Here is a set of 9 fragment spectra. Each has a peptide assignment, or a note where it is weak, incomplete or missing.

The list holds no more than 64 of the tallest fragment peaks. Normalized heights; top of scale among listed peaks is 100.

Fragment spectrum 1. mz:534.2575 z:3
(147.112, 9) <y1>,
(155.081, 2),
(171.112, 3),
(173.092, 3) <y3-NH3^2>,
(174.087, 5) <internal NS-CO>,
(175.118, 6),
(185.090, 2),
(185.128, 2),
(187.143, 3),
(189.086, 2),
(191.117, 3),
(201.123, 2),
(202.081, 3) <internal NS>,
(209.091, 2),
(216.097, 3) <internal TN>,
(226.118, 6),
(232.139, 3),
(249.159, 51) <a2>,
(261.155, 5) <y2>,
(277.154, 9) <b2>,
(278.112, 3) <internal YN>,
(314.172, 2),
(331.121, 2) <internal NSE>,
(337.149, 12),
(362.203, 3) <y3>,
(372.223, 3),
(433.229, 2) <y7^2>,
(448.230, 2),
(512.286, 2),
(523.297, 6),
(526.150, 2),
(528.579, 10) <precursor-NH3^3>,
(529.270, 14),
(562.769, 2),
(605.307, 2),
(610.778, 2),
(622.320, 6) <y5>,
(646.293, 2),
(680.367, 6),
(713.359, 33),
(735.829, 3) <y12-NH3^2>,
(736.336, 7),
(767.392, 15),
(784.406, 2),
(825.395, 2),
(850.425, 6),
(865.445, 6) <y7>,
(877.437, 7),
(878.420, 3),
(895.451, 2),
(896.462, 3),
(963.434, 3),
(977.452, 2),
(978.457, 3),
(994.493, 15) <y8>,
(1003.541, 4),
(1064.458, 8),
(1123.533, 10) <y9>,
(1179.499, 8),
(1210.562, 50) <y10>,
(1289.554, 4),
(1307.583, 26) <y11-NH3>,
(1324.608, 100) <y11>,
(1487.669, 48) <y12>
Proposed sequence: LYNSEESRPYTNK
Confidence: very strong
Mods: none
Error: -1.4 ppm
Intensity explained: 64%
Backbone bonds with an ion: 10 of 12

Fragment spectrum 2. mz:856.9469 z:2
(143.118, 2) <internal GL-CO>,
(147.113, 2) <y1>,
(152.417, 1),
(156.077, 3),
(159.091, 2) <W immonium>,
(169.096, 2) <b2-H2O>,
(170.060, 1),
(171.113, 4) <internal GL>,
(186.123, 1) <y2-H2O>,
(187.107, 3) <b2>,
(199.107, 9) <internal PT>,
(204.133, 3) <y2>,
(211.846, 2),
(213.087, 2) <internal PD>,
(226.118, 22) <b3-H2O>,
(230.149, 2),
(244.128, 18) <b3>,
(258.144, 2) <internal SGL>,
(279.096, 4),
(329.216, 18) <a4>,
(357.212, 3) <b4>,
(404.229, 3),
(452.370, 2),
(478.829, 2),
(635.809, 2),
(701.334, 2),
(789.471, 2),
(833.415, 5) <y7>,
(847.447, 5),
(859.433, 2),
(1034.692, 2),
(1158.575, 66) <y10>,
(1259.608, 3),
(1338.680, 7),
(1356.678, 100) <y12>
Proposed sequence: VSGLPTPDLSWQLDGK
Confidence: strong
Mods: none
Error: +0.7 ppm
Intensity explained: 86%
Backbone bonds with an ion: 7 of 15

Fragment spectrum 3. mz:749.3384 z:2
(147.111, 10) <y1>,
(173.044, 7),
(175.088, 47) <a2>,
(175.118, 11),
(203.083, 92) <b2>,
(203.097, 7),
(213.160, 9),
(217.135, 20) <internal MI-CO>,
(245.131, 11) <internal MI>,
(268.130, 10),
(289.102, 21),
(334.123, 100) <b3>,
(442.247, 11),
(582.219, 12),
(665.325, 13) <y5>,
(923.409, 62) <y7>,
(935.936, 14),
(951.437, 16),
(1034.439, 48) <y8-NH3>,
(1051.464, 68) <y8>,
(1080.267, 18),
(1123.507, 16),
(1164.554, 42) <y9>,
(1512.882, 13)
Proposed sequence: MAMIQEEEQNFK
Confidence: very strong
Mods: none
Error: -1.1 ppm
Intensity explained: 76%
Backbone bonds with an ion: 6 of 11

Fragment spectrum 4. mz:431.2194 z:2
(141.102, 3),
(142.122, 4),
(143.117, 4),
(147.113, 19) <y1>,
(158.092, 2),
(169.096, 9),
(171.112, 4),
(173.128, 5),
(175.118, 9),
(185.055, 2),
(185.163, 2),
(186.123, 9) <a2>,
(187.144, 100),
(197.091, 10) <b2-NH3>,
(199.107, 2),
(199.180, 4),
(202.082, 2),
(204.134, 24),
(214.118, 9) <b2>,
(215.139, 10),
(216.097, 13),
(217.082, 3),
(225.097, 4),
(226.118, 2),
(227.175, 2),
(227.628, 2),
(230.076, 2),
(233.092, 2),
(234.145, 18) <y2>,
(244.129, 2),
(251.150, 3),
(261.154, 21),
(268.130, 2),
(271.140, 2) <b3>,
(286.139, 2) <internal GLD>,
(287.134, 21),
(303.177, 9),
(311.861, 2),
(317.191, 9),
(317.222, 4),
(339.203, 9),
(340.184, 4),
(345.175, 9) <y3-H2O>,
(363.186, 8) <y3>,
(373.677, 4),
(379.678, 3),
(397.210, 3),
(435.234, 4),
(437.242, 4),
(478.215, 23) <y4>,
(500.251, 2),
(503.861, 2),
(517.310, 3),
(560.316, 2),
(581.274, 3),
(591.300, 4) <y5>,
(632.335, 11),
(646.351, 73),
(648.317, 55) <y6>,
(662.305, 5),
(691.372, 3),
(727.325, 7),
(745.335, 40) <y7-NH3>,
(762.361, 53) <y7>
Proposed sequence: VNGLDESK
Confidence: very strong
Mods: none
Error: +0.3 ppm
Intensity explained: 38%
Backbone bonds with an ion: 7 of 7

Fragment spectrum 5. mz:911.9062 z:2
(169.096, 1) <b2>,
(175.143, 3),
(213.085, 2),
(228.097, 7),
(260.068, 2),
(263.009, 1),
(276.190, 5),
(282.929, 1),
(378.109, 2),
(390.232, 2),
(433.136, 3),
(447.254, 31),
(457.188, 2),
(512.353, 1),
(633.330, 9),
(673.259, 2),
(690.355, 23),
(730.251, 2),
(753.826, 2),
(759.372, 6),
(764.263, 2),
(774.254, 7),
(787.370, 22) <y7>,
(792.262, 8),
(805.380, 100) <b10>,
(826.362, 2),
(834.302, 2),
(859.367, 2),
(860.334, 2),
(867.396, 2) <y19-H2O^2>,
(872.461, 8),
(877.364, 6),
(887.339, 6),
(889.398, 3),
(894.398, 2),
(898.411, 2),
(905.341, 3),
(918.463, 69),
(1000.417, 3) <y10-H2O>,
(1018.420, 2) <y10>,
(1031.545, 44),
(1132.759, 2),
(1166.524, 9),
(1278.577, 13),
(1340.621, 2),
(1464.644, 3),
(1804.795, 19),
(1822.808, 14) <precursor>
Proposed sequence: APPGAAGEGPGCADDEGPVR
Confidence: weak

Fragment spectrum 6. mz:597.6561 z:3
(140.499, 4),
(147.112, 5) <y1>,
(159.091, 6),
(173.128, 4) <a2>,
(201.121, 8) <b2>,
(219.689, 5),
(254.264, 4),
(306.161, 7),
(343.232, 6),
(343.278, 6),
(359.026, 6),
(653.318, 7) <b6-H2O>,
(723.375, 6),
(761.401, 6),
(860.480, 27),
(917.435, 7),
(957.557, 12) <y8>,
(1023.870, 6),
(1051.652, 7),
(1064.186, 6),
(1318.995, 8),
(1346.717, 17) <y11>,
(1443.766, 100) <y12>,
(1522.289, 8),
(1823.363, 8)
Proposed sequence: ISFPPEYPFKPPMIK
Confidence: strong
Mods: none
Error: -0.7 ppm
Intensity explained: 54%
Backbone bonds with an ion: 5 of 14

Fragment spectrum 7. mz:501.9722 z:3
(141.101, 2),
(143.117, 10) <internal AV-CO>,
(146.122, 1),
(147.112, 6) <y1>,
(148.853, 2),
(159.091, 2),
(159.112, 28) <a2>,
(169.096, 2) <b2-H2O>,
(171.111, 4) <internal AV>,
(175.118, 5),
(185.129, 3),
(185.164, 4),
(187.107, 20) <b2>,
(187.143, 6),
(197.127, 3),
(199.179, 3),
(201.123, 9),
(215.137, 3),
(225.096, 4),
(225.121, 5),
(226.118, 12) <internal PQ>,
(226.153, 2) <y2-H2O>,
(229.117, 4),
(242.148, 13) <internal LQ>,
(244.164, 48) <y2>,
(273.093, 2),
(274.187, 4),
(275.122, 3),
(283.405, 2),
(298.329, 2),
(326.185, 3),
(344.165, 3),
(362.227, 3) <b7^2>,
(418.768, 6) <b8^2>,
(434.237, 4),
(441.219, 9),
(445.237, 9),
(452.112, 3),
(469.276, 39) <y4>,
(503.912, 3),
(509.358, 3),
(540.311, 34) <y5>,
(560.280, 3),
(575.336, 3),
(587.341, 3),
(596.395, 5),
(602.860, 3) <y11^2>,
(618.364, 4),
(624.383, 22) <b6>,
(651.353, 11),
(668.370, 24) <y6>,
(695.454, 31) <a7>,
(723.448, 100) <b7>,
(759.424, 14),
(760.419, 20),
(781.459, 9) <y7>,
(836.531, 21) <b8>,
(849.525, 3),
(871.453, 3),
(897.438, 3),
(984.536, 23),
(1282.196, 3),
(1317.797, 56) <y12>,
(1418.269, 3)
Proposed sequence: SVLRPAVLQAPQPK
Confidence: very strong
Mods: none
Error: +1.0 ppm
Intensity explained: 70%
Backbone bonds with an ion: 9 of 13

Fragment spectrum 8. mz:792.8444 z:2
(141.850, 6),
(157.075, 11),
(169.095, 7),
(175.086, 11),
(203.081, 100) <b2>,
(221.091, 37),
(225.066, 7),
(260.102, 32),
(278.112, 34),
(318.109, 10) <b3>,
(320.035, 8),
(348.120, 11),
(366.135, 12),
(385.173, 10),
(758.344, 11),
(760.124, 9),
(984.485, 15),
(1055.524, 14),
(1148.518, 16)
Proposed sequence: AMDGYFNLTM[Oxidation]SYR
Confidence: weak

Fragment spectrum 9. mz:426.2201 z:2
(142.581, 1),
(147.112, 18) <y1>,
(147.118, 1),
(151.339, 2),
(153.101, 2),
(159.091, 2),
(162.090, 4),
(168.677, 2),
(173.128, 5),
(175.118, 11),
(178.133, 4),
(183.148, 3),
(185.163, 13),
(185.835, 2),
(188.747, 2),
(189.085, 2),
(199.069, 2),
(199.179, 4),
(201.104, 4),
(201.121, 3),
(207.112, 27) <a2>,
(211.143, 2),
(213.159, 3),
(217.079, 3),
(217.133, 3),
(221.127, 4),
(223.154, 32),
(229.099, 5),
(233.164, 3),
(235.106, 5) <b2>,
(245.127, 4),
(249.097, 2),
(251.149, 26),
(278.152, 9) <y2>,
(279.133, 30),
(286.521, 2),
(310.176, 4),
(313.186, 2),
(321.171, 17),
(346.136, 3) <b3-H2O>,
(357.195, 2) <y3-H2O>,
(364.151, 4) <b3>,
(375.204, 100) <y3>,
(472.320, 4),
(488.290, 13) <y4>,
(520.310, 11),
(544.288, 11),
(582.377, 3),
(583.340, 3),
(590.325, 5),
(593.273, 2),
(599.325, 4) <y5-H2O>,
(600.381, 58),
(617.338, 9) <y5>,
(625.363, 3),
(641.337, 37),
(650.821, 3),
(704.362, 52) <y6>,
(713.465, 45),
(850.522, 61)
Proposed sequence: FSEIPMK
Confidence: very strong
Mods: none
Error: -0.3 ppm
Intensity explained: 35%
Backbone bonds with an ion: 6 of 6

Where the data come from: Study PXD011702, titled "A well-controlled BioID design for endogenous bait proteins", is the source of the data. The sample originates from Homo sapiens. The study develops a BioID proximity-labelling design for endogenous p53 in which a T2A-BirA* module is knocked into the TP53 locus and a base editor converts T2A cleavage into a p53-BirA* fusion, giving isogenic control and bait populations. Endogenous-design samples are compared with forced overexpression of p53-BirA* and parental controls by label-free quantification after doxorubicin treatment, in biological triplicate. Proteins were subjected to digestion with trypsin. Which instrument? Q Exactive. Where isotope peaks gave a fragment's charge, it was converted to its singly charged m/z.